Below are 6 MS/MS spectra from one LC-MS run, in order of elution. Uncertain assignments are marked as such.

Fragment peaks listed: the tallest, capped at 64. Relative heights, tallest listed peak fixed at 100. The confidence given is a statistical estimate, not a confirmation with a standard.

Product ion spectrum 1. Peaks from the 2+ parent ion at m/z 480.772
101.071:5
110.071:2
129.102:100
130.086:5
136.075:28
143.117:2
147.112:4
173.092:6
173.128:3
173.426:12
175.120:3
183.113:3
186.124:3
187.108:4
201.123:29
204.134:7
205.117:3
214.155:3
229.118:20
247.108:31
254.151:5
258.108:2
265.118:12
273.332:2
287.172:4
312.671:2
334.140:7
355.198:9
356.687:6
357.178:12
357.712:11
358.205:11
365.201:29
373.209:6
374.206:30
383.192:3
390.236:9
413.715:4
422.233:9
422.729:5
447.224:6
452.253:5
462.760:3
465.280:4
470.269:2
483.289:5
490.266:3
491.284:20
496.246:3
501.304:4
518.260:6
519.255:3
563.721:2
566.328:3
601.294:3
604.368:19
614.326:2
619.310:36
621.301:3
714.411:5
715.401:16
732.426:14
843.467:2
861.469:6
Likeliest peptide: VEQITGK(cm)K
How sure: 0.70
Peak identities: imm Q = 101.071; y1-H2O = 129.102; y1-NH3 = 130.086; y1 = 147.112; a2 = 201.123; b2 = 229.118; b3 = 357.178; y6-H2O++ = 357.712; y6-NH3++ = 358.205; y3-NH3 = 373.209; y3 = 390.236; y7-H2O++ = 422.233; y7-NH3++ = 422.729; b4-H2O = 452.253; y4 = 491.284; y5 = 604.368; y6-H2O = 714.411; y6-NH3 = 715.401; y6 = 732.426; y7-H2O = 843.467; y7 = 861.469

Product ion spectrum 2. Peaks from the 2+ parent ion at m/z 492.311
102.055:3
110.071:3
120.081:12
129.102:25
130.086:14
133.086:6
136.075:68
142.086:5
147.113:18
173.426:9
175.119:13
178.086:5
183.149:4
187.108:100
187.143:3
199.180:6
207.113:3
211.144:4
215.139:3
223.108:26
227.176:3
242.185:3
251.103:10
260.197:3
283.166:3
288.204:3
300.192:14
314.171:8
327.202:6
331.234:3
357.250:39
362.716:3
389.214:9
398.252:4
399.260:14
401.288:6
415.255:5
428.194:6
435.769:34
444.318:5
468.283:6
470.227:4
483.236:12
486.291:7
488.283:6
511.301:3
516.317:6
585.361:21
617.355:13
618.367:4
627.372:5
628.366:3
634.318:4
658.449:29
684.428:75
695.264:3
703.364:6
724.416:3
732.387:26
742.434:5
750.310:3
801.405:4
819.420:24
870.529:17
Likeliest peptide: IK(cm)VVEPLK
How sure: 0.75
Peak identities: imm E = 102.055; y1-H2O = 129.102; y1-NH3 = 130.086; y1 = 147.113; y2-H2O = 242.185; y2 = 260.197; b2-NH3 = 283.166; b2 = 300.192; y3 = 357.250; b6++ = 362.716; b3 = 399.260; y7++ = 435.769; y4-H2O = 468.283; y4 = 486.291; y5 = 585.361; b5 = 627.372; y6 = 684.428; y7 = 870.529

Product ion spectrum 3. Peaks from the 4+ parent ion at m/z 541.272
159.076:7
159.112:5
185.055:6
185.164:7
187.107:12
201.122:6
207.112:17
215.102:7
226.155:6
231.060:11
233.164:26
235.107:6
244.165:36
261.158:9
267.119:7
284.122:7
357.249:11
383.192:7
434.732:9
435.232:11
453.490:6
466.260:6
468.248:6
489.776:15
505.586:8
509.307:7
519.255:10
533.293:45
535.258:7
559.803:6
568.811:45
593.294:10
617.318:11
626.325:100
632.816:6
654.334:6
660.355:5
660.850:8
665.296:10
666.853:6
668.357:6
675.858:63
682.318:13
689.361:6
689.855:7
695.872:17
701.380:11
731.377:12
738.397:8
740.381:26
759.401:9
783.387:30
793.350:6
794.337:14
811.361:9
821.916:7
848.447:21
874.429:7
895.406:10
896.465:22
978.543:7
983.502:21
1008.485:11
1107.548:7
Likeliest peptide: FLGSNYEVDASGGHVRDLPK isolated at M+1
How sure: 0.99
Modified residues: none
Molecular formula: C95H145N27O31
Intensity explained: 59%
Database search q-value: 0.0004
Protein: DNA topoisomerase 1 (topA, C0D9F9)
Protein's organism: [Clostridium] asparagiforme
Residues the ladder does not order: F1-L2, G3-N5, G12-D17, P19-K20
Peak identities: internal AS = 159.076; internal VD-CO = 187.107; internal VD = 215.102; y2-H2O = 226.155; a2 = 233.164; y2 = 244.165; b2 = 261.158; y3 = 357.249; y9++ = 489.776; b5 = 519.255; y10++ = 533.293; y11-H2O++ = 559.803; y11++ = 568.811; y12-H2O++ = 617.318; y12++ = 626.325; b6-NH3 = 665.296; y13-H2O++ = 666.853; y13++ = 675.858; b6 = 682.318; y14-H2O++ = 731.377; y14++ = 740.381; b7-H2O = 793.350; b7-NH3 = 794.337; b7 = 811.361; y15++ = 821.916; y9 = 978.543

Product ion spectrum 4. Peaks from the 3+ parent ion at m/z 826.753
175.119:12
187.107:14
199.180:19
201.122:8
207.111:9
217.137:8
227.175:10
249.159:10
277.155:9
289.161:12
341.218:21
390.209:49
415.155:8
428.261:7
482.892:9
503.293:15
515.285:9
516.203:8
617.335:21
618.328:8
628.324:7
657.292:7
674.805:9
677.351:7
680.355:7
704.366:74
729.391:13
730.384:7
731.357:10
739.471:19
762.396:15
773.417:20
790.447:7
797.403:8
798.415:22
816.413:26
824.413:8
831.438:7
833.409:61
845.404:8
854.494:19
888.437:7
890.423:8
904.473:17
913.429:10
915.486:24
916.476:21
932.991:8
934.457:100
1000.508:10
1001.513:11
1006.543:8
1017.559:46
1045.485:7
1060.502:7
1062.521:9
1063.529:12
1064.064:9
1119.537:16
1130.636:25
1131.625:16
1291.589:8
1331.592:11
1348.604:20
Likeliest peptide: LLNLK(cm)VDYIGGDGQTESNITNR
How sure: 0.70
Peak identities: y1 = 175.119; a2 = 199.180; b2 = 227.175; internal YI-CO = 249.159; internal YI = 277.155; y2 = 289.161; b3 = 341.218; y3 = 390.209; y4 = 503.293; y5 = 617.335; y13++ = 674.805; b12++ = 680.355; y6 = 704.366; b6 = 739.471; y7 = 833.409; b7 = 854.494; y8 = 934.457; b8 = 1017.559; y9-NH3 = 1045.485; y9 = 1062.521; y9 iso1 = 1063.529; y10 = 1119.537; b9 = 1130.636; y12 = 1291.589; y13-NH3 = 1331.592; y13 = 1348.604

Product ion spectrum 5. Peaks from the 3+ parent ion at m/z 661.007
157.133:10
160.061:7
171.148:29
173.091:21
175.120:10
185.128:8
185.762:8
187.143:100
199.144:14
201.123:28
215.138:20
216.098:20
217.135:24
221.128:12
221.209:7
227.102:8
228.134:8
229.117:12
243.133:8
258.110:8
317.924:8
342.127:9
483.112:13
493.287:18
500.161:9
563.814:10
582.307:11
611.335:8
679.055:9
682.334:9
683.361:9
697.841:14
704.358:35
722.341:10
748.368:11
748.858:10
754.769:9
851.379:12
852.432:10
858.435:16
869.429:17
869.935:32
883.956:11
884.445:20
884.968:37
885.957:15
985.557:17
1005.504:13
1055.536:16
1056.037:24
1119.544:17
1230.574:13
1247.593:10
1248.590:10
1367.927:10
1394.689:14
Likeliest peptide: TLATVTFQNFFNK(cm)YTK
How sure: 0.35
Peak identities: a2 = 187.143; b2 = 215.138; y10++ = 697.841; y11++ = 748.368; y6 = 858.435; y14++ = 883.956; y7 = 1005.504; y8 = 1119.544; y9-NH3 = 1230.574; y9 = 1247.593; y9 iso1 = 1248.590; y10 = 1394.689

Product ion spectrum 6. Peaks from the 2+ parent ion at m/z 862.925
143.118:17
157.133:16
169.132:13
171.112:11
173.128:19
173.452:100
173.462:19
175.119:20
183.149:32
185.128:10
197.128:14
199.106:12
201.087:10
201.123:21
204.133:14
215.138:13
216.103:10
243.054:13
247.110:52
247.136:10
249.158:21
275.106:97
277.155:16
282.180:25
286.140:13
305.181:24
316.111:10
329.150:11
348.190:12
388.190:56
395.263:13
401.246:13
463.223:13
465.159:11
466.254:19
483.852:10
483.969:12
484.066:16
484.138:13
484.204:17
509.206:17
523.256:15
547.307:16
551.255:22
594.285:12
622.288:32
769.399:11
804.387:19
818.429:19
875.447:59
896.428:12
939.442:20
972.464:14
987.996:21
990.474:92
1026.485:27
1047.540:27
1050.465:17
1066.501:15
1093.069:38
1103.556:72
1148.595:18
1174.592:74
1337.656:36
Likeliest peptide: C[+58.0055]LLYAIN[+0.9840]GGVDEITGK
How sure: 0.90
Peak identities: internal AI-CO = 157.133; internal AI = 185.128; internal IT-H2O = 197.128; y2 = 204.133; internal IT = 215.138; a2 = 247.110; internal LY-CO = 249.158; b2 = 275.106; internal LY = 277.155; internal IN[+0.9840]G = 286.140; y3 = 305.181; internal LYA = 348.190; b3 = 388.190; a4 = 523.256; y5 = 547.307; b4 = 551.255; b5 = 622.288; y8 = 818.429; y9 = 875.447; y10-H2O = 972.464; y10 = 990.474; y11 = 1103.556; y12 = 1174.592; y13 = 1337.656

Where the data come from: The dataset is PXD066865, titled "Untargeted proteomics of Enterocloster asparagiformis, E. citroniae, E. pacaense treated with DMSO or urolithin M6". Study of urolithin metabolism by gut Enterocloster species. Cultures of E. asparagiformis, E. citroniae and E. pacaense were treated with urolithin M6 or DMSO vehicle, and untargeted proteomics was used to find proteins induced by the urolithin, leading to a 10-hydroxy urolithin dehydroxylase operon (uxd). Experimental condition: material: cell lysate; treatment: vehicle (DMSO); time: 4 h. Enzyme: trypsin. The instrument used was Orbitrap Fusion.